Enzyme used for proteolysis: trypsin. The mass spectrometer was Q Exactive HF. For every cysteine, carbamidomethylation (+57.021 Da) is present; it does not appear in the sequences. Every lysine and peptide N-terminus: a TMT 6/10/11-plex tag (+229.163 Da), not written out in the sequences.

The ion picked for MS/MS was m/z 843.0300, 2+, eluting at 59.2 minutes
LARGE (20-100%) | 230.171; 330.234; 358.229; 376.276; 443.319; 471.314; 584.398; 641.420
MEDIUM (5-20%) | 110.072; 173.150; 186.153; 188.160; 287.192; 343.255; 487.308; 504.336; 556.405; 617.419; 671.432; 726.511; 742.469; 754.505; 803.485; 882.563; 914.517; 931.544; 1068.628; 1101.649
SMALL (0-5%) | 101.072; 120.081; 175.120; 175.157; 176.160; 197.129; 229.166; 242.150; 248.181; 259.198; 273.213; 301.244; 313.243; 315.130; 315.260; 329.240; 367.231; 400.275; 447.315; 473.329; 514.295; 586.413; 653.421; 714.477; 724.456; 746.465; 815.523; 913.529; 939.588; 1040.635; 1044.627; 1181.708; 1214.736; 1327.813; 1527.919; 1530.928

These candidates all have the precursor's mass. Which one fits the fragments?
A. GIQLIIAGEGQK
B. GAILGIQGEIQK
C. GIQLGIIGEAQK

B, that is, GAILGIQGEIQK.

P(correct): 0.90
Fragment ions: 376.276 y1, 504.336 y2, 617.419 y3, 746.465 y4, 803.485 y5, 931.544 y6, 1044.627 y7, 1101.649 y8, 1214.736 y9, 1327.813 y10, 287.192 b1, 358.229 b2, 471.314 b3, 584.398 b4, 641.420 b5, 754.505 b6, 882.563 b7, 939.588 b8, 1068.628 b9, 1181.708 b10, 487.308 y2-NH3, 913.529 y6-H2O, 914.517 y6-NH3, 259.198 a1, 330.234 a2, 443.319 a3, 556.405 a4, 726.511 a6, 1040.635 a9, 242.150 IQ internal, 315.130 QGE internal, 101.072 immonium Q, 230.171 intact tag